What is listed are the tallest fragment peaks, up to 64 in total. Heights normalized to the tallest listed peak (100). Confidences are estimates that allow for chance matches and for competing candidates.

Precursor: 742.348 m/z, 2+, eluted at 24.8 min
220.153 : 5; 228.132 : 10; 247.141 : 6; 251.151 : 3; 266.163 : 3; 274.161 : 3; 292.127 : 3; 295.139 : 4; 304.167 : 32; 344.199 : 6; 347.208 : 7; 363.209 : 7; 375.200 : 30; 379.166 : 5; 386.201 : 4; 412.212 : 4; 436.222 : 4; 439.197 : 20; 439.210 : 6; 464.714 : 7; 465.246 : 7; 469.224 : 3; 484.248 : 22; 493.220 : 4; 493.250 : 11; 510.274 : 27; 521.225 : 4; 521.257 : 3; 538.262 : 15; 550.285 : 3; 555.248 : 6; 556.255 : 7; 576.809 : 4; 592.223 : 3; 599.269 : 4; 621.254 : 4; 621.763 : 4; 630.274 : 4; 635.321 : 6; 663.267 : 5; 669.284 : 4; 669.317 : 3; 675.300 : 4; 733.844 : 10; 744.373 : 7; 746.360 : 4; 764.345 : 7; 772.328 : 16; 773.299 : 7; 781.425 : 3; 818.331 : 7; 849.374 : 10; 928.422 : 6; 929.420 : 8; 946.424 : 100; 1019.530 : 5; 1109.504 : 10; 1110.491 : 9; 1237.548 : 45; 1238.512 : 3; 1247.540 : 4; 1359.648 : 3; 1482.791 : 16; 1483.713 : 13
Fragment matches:
mz,ion
484.248,y4
599.269,y5
849.374,y7
946.424,y8
1109.504,y9
555.248,y9^2
1237.548,y11
247.141,b2
304.167,b3
375.200,b4
538.262,b5
635.321,b6
669.284,b12^2
266.163,y2-18
928.422,y8-18
464.714,y8-18^2
347.208,a4
510.274,a5
733.844,parent-17^2
228.132,internal-VGA
292.127,internal-GAY
592.223,internal-PSYDE
What it could be:
* FVGAYPSYDEAHK, probability 0.99
Formula: C69H94N16O21 | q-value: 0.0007 | Protein match: Inositol monophosphatase (CCNA_00309, A0A0H3C6H7) | Location: 34-46 | Organism: Caulobacter vibrioides | Observed mass: 1482.681 Da

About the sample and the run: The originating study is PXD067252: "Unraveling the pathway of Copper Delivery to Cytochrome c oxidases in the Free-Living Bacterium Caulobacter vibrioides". Taxonomy: Caulobacter vibrioides NA1000. Recorded for this sample: strain: NA1000; material: whole cells. Peptides were produced with trypsin as the protease. Analysis was carried out on timsTOF Pro.